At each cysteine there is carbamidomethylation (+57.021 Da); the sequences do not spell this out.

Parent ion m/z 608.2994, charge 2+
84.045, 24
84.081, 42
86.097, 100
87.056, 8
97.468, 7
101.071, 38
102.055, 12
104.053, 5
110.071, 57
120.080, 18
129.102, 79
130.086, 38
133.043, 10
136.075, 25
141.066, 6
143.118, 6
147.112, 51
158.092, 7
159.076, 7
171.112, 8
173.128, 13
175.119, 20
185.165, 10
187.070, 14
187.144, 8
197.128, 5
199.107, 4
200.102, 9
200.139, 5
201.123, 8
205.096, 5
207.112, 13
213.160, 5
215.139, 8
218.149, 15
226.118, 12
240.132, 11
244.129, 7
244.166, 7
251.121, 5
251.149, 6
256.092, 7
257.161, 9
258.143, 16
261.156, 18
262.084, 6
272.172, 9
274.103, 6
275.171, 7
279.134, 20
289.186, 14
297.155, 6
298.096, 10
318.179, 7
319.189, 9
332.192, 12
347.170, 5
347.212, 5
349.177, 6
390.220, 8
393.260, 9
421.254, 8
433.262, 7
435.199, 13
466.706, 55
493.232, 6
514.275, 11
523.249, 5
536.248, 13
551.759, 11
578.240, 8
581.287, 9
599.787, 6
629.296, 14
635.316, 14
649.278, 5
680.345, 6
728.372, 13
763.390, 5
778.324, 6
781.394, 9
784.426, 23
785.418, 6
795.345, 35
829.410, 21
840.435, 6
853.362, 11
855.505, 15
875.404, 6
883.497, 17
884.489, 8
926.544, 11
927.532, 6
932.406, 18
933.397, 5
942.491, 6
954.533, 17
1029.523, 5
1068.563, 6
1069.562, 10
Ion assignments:
147.112 y1 +K
275.171 y2 +Q
435.199 y3 +C
536.248 y4 +T
635.316 y5 +V
795.345 y6 +C
932.406 y7 +H
466.706 y7++
523.249 y8++ +I
551.759 y9++ +G
171.112 b2 +LG
421.254 b4 +IH
581.287 b5 +C
781.394 b7 +VT
129.102 y1-H2O
130.086 y1-NH3
257.161 y2-H2O
258.143 y2-NH3
778.324 y6-NH3
763.390 b7-H2O
143.118 a2
393.260 a4
599.787 parent-NH3++
84.045 immonium Q-NH3
84.081 immonium K-NH3
86.097 immonium L/I
101.071 immonium Q
110.071 immonium H
133.043 immonium C(cam)
Match: LGIHCVTCQK
Certainty: highly likely, 90%
Not ruled out: none in contention
PTMs: only the fixed ones
Elemental formula: C50H86N16O15S2
Calculated mass: 1214.5900 Da
Intensity explained: 51%
Bonds covered: 9 of 9
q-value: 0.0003
Protein: Serine/threonine-protein kinase BRSK2 (Brsk2, Q69Z98)
Order not shown by the fragments: none

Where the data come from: Organism of origin: Mus musculus. The sample: genotype: wild type. Cleaved with trypsin. Instrument used: Q Exactive Plus. Fragmentation used: HCD.